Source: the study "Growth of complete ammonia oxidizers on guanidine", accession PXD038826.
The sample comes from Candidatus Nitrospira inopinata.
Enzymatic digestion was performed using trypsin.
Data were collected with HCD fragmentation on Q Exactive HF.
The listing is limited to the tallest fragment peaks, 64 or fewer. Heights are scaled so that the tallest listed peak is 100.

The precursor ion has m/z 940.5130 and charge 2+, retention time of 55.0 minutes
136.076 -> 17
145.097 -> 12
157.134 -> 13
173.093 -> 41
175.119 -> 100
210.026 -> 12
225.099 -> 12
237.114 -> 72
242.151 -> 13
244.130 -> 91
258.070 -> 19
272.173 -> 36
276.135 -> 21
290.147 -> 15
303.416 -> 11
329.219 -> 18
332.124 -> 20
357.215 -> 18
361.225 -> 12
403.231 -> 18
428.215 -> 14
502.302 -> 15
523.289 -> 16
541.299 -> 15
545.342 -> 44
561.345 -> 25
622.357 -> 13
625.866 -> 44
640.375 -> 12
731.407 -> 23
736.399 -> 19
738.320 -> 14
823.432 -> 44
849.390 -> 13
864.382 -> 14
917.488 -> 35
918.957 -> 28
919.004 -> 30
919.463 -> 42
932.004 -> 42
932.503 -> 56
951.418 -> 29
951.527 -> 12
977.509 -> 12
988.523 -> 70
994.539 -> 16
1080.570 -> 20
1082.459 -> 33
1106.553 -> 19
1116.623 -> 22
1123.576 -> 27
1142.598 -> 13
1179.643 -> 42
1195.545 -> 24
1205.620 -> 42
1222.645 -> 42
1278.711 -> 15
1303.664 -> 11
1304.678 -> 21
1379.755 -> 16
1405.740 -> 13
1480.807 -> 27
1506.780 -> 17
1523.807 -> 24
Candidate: unassigned
Measured neutral mass: 1879.011 Da